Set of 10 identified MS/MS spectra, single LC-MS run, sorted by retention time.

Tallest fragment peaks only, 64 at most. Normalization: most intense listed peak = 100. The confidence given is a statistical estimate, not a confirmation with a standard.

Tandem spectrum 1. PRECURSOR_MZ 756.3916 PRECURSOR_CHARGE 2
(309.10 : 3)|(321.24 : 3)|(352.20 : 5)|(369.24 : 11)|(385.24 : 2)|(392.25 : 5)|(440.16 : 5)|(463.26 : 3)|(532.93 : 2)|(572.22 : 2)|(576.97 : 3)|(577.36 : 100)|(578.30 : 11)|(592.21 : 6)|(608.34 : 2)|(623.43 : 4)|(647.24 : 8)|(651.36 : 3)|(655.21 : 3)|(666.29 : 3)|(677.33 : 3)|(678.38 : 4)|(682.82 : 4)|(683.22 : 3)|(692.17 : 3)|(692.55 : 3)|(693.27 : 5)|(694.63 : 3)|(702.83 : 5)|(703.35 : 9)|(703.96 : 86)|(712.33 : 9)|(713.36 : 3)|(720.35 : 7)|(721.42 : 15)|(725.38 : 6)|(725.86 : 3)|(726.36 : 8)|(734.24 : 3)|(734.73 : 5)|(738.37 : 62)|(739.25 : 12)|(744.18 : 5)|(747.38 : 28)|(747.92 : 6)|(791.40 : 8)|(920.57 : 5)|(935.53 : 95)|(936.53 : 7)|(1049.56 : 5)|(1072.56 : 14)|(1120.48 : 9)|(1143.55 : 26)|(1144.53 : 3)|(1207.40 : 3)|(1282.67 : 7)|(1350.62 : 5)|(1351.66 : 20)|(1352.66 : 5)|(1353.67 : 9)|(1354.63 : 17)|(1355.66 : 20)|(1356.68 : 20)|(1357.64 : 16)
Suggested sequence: (+304.21)-SAEEVDHAPPR
Certainty: 99%
PTMs: a TMTpro tag on the N-terminus
Theoretical neutral mass: 1510.7701 Da
Matched intensity: 47%
Bond coverage: 7 of 10
Fragment ions: 352.20 is y3-NH3; 369.24 is y3; 392.25 is b1; 440.16 is y4; 463.26 is b2; 577.36 is y5; 578.30 is y5 iso1; 592.21 is b3; 703.35 is b4-H2O; 721.42 is b4; 747.38 is precursor-H2O(2+); 791.40 is y7; 920.57 is y8; 935.53 is b6; 936.53 is b6 iso1; 1049.56 is y9; 1072.56 is b7; 1120.48 is y10; 1143.55 is b8; 1144.53 is b8 iso1

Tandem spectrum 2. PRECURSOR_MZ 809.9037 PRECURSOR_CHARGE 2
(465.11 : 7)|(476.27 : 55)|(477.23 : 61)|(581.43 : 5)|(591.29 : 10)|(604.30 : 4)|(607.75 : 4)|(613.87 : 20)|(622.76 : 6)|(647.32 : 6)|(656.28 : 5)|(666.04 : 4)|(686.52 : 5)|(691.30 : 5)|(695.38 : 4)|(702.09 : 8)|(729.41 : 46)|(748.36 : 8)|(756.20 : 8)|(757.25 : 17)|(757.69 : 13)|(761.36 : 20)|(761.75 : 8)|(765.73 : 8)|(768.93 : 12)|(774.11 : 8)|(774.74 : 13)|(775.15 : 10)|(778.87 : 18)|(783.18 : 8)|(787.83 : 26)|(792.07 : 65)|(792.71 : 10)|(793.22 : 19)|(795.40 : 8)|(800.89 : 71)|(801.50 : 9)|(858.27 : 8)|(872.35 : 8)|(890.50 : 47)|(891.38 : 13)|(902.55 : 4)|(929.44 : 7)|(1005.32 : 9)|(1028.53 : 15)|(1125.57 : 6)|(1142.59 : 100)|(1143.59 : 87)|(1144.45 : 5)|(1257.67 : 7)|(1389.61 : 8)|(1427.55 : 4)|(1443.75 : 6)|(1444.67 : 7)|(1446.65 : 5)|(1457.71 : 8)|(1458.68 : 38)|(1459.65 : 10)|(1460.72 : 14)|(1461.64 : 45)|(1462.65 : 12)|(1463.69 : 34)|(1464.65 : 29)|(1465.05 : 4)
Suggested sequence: (+304.21)-GDHDEAVDTLSR
Certainty: 99%
PTMs: a TMTpro tag on the N-terminus
Theoretical neutral mass: 1617.7919 Da
Matched intensity: 40%
Bond coverage: 8 of 11
Protein: Transcriptional regulator, SARP family (KY5_2827, A0A291Q8N1)
Residues: 690-701
Fragment ions: 476.27 is y4; 477.23 is b2; 591.29 is y5; 729.41 is b4; 761.36 is y7; 800.89 is precursor-H2O(2+); 890.50 is y8; 891.38 is y8 iso1; 929.44 is b6; 1028.53 is b7; 1142.59 is y10; 1257.67 is y11; 1444.67 is b11

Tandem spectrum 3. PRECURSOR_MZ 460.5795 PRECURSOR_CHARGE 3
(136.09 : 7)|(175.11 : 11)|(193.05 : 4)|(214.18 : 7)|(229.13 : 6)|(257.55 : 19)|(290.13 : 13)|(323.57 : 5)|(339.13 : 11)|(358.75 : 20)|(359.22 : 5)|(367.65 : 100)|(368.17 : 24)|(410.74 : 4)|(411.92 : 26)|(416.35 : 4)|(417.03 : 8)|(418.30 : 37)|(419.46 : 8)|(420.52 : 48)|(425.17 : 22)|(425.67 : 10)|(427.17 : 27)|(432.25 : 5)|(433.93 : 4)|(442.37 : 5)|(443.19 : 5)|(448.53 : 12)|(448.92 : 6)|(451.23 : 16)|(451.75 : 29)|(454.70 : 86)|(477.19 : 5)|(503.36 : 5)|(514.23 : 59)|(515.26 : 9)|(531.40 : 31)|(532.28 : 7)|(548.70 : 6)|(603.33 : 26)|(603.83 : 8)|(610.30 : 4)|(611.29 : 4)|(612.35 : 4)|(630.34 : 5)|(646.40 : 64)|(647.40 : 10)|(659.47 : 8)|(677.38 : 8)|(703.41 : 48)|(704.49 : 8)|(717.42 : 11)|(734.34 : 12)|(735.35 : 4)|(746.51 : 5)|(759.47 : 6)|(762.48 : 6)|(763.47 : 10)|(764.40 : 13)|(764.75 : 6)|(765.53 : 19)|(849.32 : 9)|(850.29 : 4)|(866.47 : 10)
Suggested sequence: (+304.21)-LIDGYSHDR
Certainty: 99%
PTMs: a TMTpro tag on the N-terminus
Theoretical neutral mass: 1378.7166 Da
Matched intensity: 67%
Bond coverage: 8 of 8
Protein: Mannosylglycerate hydrolase MGH1-like glycoside hydrolase domain-containing protein (KY5_0712, A0A291Q1W1)
Residues: 201-209
Fragment ions: 136.09 is imm Y; 175.11 is y1; 214.18 is y3(2+); 257.55 is y4(2+); 290.13 is y2; 339.13 is y5(2+); 358.75 is y6-H2O(2+); 367.65 is y6(2+); 418.30 is b1; 419.46 is b1 iso1; 425.17 is y7(2+); 427.17 is y3; 433.93 is b5(2+); 454.70 is precursor-H2O(3+); 503.36 is a2; 514.23 is y4; 515.26 is y4 iso1; 531.40 is b2; 532.28 is b2 iso1; 603.33 is b8(2+); 646.40 is b3; 647.40 is b3 iso1; 677.38 is y5; 703.41 is b4; 704.49 is b4 iso1; 734.34 is y6; 735.35 is y6 iso1; 849.32 is y7; 850.29 is y7 iso1; 866.47 is b5

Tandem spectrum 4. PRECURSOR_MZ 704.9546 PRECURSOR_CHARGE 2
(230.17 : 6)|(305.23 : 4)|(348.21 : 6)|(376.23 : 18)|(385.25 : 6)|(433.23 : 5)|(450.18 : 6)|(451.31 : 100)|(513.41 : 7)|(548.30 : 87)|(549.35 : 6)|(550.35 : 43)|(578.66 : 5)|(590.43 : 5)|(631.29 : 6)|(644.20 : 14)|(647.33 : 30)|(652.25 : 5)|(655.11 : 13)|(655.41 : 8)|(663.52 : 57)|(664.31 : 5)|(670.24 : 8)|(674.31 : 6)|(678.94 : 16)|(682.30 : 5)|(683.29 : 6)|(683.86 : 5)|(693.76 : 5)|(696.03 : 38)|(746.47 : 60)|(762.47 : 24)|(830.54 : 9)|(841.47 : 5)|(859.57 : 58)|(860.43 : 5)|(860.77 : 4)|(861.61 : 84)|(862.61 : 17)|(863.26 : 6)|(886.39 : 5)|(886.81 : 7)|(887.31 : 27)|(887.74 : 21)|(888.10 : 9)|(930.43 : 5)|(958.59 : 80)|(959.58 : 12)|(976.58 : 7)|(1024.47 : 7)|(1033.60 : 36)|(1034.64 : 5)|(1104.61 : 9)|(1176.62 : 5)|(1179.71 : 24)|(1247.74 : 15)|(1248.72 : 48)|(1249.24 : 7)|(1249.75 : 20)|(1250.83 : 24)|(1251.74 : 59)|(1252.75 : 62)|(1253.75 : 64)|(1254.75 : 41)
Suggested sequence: (+304.21)-AGDVVLVK(+304.21)
Certainty: 99%
PTMs: a TMTpro tag on the N-terminus and a TMTpro tag on K8
Theoretical neutral mass: 1407.8946 Da
Matched intensity: 55%
Bond coverage: 7 of 7
Protein: UDP-N-acetylmuramoyl-tripeptide--D-alanyl-D-alanine ligase (murF, A0A291Q6E9)
Residues: 435-442
Fragment ions: 348.21 is a1; 376.23 is b1; 433.23 is b2; 451.31 is y1; 548.30 is b3; 549.35 is b3 iso1; 550.35 is y2; 647.33 is b4; 663.52 is y3; 696.03 is precursor-H2O(2+); 746.47 is b5; 762.47 is y4; 841.47 is b6-H2O; 859.57 is b6; 860.43 is b6 iso1; 861.61 is y5; 862.61 is y5 iso1; 958.59 is b7; 976.58 is y6; 1033.60 is y7; 1034.64 is y7 iso1

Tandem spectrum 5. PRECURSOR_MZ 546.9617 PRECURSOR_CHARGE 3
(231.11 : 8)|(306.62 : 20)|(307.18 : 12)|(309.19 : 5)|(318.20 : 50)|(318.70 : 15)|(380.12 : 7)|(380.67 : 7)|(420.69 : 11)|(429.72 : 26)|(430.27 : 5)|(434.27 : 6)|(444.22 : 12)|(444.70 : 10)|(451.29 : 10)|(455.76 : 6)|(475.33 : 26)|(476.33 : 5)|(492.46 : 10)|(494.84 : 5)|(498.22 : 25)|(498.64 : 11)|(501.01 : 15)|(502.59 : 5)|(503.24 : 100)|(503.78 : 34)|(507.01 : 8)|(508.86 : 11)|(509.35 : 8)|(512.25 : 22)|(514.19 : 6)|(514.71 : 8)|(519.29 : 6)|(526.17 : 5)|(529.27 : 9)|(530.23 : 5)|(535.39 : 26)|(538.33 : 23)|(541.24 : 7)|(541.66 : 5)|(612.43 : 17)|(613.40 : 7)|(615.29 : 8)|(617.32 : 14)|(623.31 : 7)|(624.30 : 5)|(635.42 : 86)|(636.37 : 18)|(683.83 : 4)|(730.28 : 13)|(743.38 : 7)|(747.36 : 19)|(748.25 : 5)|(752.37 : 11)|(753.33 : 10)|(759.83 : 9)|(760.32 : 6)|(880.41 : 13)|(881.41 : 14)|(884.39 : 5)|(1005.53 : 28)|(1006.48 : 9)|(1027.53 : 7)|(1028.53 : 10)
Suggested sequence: (+304.21)-AVHFQEYWVR
Certainty: 90%
PTMs: a TMTpro tag on the N-terminus
Theoretical neutral mass: 1637.8639 Da
Matched intensity: 16%
Bond coverage: 5 of 9
Protein: Phosphoenolpyruvate transferase (fbiA, A0A291Q951)
Residues: 155-164
Fragment ions: 306.62 is b3(2+); 444.22 is b5(2+); 475.33 is b2; 476.33 is b2 iso1; 508.86 is b6(2+); 514.71 is y7(2+); 612.43 is b3; 613.40 is b3 iso1; 623.31 is y4; 752.37 is y5; 880.41 is y6; 1027.53 is y7

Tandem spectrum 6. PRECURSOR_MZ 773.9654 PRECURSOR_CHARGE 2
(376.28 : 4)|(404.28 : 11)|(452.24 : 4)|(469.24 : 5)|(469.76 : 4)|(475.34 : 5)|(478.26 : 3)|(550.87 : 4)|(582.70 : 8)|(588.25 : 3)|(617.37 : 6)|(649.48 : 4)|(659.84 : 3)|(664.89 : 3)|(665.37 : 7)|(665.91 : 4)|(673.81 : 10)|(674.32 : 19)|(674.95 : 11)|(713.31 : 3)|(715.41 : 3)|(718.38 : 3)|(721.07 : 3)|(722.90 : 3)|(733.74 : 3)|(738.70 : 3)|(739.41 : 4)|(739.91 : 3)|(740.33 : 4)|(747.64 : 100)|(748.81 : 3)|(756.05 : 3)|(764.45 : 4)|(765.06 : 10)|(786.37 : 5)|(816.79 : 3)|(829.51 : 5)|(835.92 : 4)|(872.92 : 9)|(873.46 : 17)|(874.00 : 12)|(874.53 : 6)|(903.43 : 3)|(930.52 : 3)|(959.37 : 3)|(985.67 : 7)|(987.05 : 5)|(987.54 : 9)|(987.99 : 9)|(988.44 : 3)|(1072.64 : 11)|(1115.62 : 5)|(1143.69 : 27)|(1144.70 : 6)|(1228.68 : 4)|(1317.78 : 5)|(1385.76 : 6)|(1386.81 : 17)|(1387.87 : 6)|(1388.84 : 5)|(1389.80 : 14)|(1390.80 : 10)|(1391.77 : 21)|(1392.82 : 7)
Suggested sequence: (+304.21)-VASGVGAGLVISGR
Certainty: 90%
PTMs: a TMTpro tag on the N-terminus
Theoretical neutral mass: 1545.9163 Da
Matched intensity: 39%
Bond coverage: 7 of 13
Protein: N-acetylmannosamine kinase (KY5_6182, A0A291QHB2)
Residues: 215-228
Fragment ions: 376.28 is a1; 404.28 is b1; 475.34 is b2; 718.38 is b5; 747.64 is a6; 765.06 is precursor-H2O(2+); 829.51 is y9; 903.43 is b8; 985.67 is y11; 1072.64 is y12; 1115.62 is b10; 1143.69 is y13; 1144.70 is y13 iso1; 1228.68 is b11

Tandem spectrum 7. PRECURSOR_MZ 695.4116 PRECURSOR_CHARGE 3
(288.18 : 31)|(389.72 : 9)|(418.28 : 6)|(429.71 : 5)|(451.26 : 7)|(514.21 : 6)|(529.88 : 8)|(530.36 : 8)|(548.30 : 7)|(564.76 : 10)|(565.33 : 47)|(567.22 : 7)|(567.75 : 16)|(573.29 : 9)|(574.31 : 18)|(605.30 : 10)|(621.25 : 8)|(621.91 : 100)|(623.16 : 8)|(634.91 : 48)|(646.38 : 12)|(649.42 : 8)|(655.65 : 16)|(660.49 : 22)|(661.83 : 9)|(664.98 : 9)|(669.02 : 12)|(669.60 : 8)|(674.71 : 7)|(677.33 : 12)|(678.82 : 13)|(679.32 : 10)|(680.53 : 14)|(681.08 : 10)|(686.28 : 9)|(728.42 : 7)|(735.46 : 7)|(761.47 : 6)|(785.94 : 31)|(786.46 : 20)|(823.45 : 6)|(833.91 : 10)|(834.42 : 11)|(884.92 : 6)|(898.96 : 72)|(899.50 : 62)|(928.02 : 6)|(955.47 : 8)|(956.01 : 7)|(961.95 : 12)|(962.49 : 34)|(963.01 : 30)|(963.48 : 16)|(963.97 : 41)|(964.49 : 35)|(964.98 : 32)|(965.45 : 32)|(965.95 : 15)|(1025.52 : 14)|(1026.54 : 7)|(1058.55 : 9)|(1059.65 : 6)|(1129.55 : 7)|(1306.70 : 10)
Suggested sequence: (+304.21)-IGFRPLAPAELTPELR
Certainty: 99%
PTMs: a TMTpro tag on the N-terminus
Theoretical neutral mass: 2083.2115 Da
Matched intensity: 23%
Bond coverage: 8 of 15
Protein: GCN5-related N-acetyltransferase (KY5_6529c, A0A291QJ46)
Residues: 138-153
Fragment ions: 288.18 is y2; 389.72 is b4(2+); 418.28 is b1; 514.21 is y4; 530.36 is b7(2+); 605.30 is y11(2+) or b9-H2O(2+); 678.82 is b10(2+); 728.42 is y6; 735.46 is b11(2+); 761.47 is b4-NH3; 785.94 is b12(2+); 833.91 is y15(2+); 898.96 is b14(2+); 955.47 is b15(2+); 1025.52 is y9; 1026.54 is y9 iso1; 1306.70 is y12

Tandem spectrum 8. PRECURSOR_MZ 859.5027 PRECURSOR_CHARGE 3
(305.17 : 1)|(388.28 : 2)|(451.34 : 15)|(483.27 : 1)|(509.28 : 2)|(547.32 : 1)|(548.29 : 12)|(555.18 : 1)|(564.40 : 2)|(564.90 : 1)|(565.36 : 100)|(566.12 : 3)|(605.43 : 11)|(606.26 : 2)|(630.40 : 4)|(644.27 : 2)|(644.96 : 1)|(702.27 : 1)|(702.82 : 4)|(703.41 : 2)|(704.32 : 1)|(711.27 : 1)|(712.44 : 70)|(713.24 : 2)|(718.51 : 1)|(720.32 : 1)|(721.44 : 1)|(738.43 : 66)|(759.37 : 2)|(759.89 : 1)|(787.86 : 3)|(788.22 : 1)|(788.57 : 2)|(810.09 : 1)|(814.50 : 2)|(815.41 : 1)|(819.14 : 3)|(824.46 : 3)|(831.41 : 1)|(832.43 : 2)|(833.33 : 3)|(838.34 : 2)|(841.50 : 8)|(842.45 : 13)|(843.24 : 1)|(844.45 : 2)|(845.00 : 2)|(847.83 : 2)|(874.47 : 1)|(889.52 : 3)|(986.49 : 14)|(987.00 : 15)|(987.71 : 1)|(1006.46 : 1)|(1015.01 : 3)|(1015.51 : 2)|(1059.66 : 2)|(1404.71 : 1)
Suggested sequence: (+304.21)-NSVAVVTDGSAVLGLGNIGPK(+304.21)
Certainty: 90%
PTMs: a TMTpro tag on the N-terminus and a TMTpro tag on K21
Theoretical neutral mass: 2575.4830 Da
Matched intensity: 42%
Bond coverage: 6 of 20
Fragment ions: 451.34 is y1; 548.29 is y2; 565.36 is b9-H2O(2+); 605.43 is y3; 606.26 is y3 iso1; 644.27 is b11-H2O(2+); 702.82 is b12(2+); 787.86 is b14(2+); 814.50 is y5-H2O; 815.41 is y5-H2O iso1; 889.52 is y6; 986.49 is b18(2+) or y18(2+); 1015.01 is b19(2+)

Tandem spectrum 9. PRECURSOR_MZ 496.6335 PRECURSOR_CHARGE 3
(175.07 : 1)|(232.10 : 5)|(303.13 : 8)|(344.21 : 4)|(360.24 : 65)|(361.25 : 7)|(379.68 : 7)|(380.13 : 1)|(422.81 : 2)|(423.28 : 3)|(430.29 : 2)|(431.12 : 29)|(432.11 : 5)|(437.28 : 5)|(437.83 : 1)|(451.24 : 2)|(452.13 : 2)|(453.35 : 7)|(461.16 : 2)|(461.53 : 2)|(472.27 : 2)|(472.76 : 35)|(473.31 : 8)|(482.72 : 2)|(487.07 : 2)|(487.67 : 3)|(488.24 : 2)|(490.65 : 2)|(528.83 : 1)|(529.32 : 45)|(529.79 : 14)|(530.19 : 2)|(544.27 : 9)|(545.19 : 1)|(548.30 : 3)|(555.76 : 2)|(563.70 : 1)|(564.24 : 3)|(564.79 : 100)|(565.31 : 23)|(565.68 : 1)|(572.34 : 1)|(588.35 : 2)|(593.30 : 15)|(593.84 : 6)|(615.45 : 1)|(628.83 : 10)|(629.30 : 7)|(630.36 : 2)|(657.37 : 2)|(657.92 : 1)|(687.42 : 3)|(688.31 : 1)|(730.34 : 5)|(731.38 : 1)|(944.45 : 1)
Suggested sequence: (+304.21)-LVAVADALAGAGR
Certainty: 99%
PTMs: a TMTpro tag on the N-terminus
Theoretical neutral mass: 1486.8792 Da
Matched intensity: 73%
Bond coverage: 9 of 12
Protein: UL36 very large tegument protein (KY5_6700, A0A291QJH9)
Residues: 405-417
Fragment ions: 232.10 is y2; 303.13 is y3; 360.24 is y4; 361.25 is y4 iso1; 431.12 is y5; 432.11 is y5 iso1; 437.28 is b6(2+); 472.76 is b7(2+); 529.32 is b8(2+); 544.27 is y6; 545.19 is y6 iso1; 564.79 is b9(2+); 593.30 is b10(2+); 628.83 is b11(2+); 657.37 is b12(2+); 687.42 is b4; 688.31 is b4 iso1; 730.34 is y8; 731.38 is y8 iso1

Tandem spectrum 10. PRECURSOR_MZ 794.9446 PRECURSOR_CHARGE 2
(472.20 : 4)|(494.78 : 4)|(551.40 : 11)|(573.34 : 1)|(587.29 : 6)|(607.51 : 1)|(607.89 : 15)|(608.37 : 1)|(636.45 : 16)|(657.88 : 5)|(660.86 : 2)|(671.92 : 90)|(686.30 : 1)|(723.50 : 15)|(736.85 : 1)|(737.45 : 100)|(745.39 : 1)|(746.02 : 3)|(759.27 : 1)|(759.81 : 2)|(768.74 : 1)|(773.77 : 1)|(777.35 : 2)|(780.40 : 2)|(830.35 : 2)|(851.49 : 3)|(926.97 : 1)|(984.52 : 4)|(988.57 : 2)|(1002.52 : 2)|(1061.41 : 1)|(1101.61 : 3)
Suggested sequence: (+304.21)-SQFLAHLLGAMP
Certainty: 99%
PTMs: a TMTpro tag on the N-terminus
Theoretical neutral mass: 1587.8768 Da
Matched intensity: 80%
Bond coverage: 7 of 11
Protein: Putative peptidase (KY5_7738, A0A291QML6)
Residues: 365-376
Fragment ions: 494.78 is b6(2+); 551.40 is b7(2+); 607.89 is b8(2+); 636.45 is b9(2+); 671.92 is b10(2+); 737.45 is b11(2+); 851.49 is b5; 988.57 is b6; 1101.61 is b7

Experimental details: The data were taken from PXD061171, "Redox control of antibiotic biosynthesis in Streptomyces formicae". The sample under study is from Streptomyces formicae. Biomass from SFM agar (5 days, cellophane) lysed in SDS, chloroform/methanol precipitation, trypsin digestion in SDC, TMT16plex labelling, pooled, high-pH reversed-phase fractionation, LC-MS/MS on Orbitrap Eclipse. The sample: material: whole-cell biomass; medium: SFM agar; time: 5 days growth. Enzymatic digestion was performed using trypsin. Mass spectrometer Orbitrap Eclipse, fragmentation CID. Expect fragment mass errors of up to 0.5 m/z.